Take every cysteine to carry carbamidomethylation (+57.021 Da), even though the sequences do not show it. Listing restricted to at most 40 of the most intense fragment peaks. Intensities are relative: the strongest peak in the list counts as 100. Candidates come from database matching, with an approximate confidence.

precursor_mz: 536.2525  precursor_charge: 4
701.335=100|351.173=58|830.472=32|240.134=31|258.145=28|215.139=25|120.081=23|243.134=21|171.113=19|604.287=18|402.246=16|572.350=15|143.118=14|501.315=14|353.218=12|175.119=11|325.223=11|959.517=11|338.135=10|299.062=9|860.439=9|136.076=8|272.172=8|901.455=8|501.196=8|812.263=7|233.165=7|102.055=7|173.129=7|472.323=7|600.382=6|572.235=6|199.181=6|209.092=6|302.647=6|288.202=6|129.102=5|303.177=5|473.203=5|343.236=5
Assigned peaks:
imm E 102.055
imm F 120.081
y(1)-H2O+ 129.102
a(2)+ 233.165
y(4)-H2O++ 258.145
b(4)-H2O+ 473.203
b(8)++ 501.196
y(7)+ 860.439
Putative IDs:
* FLDDEHEDAPLPTEEEKK (60%)
Likely also present: LEETQALLR (2+), giving y(1)+ 175.119, b(2)+ 243.134, y(2)+ 288.202, y(4)+ 472.323, y(5)+ 600.382, y(7)+ 830.472, y(8)+ 959.517

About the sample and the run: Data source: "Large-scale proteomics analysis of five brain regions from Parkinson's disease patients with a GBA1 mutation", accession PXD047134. The sample was taken from Homo sapiens. Sample conditions: material: brain tissue; clinical group: idiopathic Parkinson's disease. Digestion was done with trypsin. The instrument was Q Exactive HF, and the fragmentation method was HCD.